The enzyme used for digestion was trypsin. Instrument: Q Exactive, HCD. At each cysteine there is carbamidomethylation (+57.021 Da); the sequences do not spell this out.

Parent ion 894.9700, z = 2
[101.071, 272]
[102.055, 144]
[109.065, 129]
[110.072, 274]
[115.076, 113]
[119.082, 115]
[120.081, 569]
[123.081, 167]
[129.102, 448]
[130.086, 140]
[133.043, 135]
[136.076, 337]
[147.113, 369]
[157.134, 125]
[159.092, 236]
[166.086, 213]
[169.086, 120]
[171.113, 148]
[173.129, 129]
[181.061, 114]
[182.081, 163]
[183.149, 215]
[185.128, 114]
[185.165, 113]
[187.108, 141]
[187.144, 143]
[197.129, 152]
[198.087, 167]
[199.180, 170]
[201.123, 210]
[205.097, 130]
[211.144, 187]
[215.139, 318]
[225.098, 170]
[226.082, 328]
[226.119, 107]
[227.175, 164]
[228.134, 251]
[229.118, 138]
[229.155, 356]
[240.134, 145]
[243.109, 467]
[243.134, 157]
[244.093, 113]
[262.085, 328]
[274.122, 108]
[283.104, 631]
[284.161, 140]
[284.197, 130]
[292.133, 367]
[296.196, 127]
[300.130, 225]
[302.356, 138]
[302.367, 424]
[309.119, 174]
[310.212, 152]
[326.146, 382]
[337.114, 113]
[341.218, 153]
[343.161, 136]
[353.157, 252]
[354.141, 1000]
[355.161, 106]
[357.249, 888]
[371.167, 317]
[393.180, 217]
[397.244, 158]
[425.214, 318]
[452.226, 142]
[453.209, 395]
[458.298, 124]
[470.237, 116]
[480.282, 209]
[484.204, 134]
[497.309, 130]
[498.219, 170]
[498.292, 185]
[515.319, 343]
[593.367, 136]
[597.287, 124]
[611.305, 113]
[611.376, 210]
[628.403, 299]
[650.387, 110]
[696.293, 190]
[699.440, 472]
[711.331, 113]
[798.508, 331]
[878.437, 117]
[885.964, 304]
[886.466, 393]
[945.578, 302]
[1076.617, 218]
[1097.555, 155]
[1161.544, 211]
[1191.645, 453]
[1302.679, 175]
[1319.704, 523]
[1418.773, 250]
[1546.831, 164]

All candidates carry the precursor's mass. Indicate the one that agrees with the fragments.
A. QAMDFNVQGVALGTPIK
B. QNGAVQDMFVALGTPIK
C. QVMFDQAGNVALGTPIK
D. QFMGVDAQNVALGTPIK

B

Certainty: secure, 99%
Fragment assignments: 101.07: a1, 120.08: immonium F, 129.10: y1-H2O, 130.09: y1-NH3, 147.11: y1, 157.13: internal AL-CO, 171.11: internal AV, 183.15: internal PI-CO, 185.13: internal AL, 211.14: internal PI, 225.10: b2-H2O, 226.08: b2-NH3, 228.13: internal VQ, 243.11: b2, 244.09: internal QD, 283.10: b3-NH3, 284.20: internal VAL, 300.13: b3, 341.22: internal VALG, 343.16: internal VQD, 353.16: b4-H2O, 354.14: b4-NH3, 357.25: y3, 371.17: b4, 452.23: b5-H2O, 453.21: b5-NH3, 458.30: y4, 470.24: b5, 497.31: y5-H2O, 498.29: y5-NH3, 515.32: y5, 611.38: y6-NH3, 628.40: y6, 696.29: b7-NH3, 699.44: y7, 798.51: y8, 885.96: prec-H2O^2, 886.47: prec-H2O^2 M+1, 945.58: y9, 1076.62: y10, 1161.54: b11, 1191.65: y11, 1302.68: y12-NH3, 1319.70: y12, 1418.77: y13, 1546.83: y15